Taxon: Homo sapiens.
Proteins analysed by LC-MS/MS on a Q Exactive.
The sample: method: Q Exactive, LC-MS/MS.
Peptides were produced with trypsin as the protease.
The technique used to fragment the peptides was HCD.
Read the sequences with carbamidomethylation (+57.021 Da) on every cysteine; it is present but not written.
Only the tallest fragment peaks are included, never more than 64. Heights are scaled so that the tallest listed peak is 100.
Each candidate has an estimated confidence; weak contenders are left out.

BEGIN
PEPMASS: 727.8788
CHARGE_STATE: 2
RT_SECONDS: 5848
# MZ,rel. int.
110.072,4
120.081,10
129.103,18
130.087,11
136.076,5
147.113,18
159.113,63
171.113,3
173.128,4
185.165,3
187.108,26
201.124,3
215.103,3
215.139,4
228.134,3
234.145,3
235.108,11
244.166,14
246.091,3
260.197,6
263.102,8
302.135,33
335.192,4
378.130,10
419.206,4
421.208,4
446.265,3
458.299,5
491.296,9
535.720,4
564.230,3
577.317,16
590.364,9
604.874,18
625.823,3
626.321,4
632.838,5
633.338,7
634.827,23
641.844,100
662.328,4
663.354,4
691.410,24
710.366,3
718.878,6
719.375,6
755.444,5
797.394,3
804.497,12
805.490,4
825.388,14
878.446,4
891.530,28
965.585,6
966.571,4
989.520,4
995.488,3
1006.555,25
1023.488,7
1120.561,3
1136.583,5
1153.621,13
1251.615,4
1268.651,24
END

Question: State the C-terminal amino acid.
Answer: Lysine (K)

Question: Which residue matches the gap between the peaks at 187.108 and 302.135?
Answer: The distance between the peaks is 115.027, which fits the residue mass of aspartate (D), 115.027.

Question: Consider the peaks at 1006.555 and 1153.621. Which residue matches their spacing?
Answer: The peaks are 147.066 apart, matching phenylalanine (F) with residue mass 147.068.

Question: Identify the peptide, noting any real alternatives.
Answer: SVDFDSLTVRTSK (confidence 99%)

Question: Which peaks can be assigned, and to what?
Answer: 159.113 a2 | 302.135 b3 | 891.530 y8 | 187.108 b2 | 1006.555 y9 | 691.410 y6 | 1268.651 y11 | 634.827 y11^2+ | 147.113 y1 | 129.103 y1-18 | 577.317 y10^2+ | 1153.621 y10 | 804.497 y7 | 235.108 internal DF-28 | 130.087 y1-17 | 120.081 immonium F | 378.130 internal DFD | 491.296 y4 | 590.364 y5 | 263.102 internal DF | 719.375 prec-18^2+ iso1 | 718.878 prec-18^2+ | 335.192 y3 | 1251.615 y11-17 | 626.321 y11-17^2+ | 215.139 internal LT | 173.128 internal SL-28 | 989.520 y9-17 | 201.124 internal SL | 625.823 y11-18^2+ | 234.145 y2 | 1120.561 b10 | 564.230 b5 | 446.265 y8^2+ | 215.103 internal VD

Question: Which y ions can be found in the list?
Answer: y1, y2, y3, y4, y5, y6, y7, y8, y9, y10 and y11.

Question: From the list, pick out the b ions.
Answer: b2, b3, b5 and b10.